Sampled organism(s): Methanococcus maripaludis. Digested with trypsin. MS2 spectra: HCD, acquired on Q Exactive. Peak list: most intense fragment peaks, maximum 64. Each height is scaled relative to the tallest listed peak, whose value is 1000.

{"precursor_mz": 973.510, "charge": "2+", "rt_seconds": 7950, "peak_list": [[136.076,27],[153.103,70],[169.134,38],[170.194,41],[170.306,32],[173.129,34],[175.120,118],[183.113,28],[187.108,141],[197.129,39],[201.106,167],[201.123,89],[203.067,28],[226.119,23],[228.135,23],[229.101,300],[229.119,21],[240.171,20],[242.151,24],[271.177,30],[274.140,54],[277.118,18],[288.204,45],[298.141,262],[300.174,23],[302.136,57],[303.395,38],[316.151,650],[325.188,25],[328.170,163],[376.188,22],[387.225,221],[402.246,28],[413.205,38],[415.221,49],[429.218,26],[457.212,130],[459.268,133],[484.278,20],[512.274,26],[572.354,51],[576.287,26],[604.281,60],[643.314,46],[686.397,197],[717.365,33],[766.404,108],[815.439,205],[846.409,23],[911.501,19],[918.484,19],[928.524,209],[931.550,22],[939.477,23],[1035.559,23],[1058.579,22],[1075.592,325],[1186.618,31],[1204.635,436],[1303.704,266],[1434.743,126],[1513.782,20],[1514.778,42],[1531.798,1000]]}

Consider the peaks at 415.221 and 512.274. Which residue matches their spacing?
The difference is 97.053, which corresponds to proline (P), residue mass 97.053.

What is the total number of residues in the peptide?
17 residues.

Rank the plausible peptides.
ISDVPMVEFLENLGNLR
Chance of being right: 99%
Also possible: nothing close

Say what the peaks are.
ion	m/z
y1	175.120
y2	288.204
y3	402.246
y4	459.268
y5	572.354
y6	686.397
y7	815.439
y8	928.524
y9	1075.592
y10	1204.635
y11	1303.704
y12	1434.743
y13	1531.798
y13 2+	766.404
b2	201.123
b3	316.151
b4	415.221
b5	512.274
b6	643.314
y2-NH3	271.177
y8-NH3	911.501
y10-H2O	1186.618
y13-H2O	1513.782
y13-NH3	1514.778
b2-H2O	183.113
b3-H2O	298.141
a2	173.129
a4	387.225
a5	484.278
int(VP-CO)	169.134
int(VP)	197.129
int(PM-CO)	201.106
int(SD)	203.067
int(NL)	228.135
int(PM)	229.101
int(VE)	229.119
int(EF)	277.118
int(SDV)	302.136
int(VPM)	328.170
int(VEF)	376.188
int(PMVE)	457.212
int(PMVEF)	604.281
int(PMVEFL)	717.365

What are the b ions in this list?
b2, b3, b4, b5 and b6.

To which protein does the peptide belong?
ATP-dependent DNA helicase DinG (dinG, A0A2L1CCA9), residues 344 to 360 (shared; other genes: 6).